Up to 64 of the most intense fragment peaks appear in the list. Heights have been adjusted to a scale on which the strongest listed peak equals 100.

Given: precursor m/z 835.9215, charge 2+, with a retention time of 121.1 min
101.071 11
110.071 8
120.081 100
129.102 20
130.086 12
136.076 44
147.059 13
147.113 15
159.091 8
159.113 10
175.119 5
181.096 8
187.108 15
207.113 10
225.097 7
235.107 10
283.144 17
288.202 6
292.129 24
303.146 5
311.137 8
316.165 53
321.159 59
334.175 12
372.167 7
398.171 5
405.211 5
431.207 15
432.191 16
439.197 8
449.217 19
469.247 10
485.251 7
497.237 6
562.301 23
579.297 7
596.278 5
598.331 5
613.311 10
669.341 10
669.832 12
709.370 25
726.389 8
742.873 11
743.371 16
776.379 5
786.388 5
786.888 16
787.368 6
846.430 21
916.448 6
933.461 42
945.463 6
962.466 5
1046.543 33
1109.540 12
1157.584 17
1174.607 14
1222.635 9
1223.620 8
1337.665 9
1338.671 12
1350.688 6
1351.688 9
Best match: VSFYQLSHFLQC(pam)K
Reliability: high
Molecular formula: C78H115N19O20S | Precursor mass error: -0.1 ppm | Bond coverage: 12 of 12 | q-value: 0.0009 | Protein's organism: Mus musculus | Precursor neutral mass: 1669.828 Da
Annotated peaks:
147.113	y1
321.159	y2
449.217	y3
562.301	y4
709.370	y5
846.430	y6
933.461	y7
1046.543	y8
1174.607	y9
1337.665	y10
669.341	y10^2+
742.873	y11^2+
786.388	y12^2+
187.108	b2
334.175	b3
497.237	b4
962.466	b8
1109.540	b9
1222.635	b10
1350.688	b11
129.102	y1-H2O
130.086	y1-NH3
303.146	y2-H2O
431.207	y3-H2O
432.191	y3-NH3
1157.584	y9-NH3
579.297	y9-NH3^2+
316.165	b3-H2O
159.113	a2
469.247	a4
207.113	int. SF-CO
225.097	int. SH
235.107	int. SF
283.144	int. FY-CO
292.129	int. YQ
311.137	int. FY
372.167	int. SHF
398.171	int. SFY
405.211	int. YQL
439.197	int. FYQ
485.251	int. LSHF
101.071	immonium Q
110.071	immonium H
120.081	immonium F
136.076	immonium Y
743.371	y11^2+ M+1
1338.671	y10 M+1

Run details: organism=Mus musculus. Sample conditions: genotype: wild type; material: heart; extract: integral membrane fraction (carbonate-extracted); time: adult. Enzymatic digestion was performed using trypsin.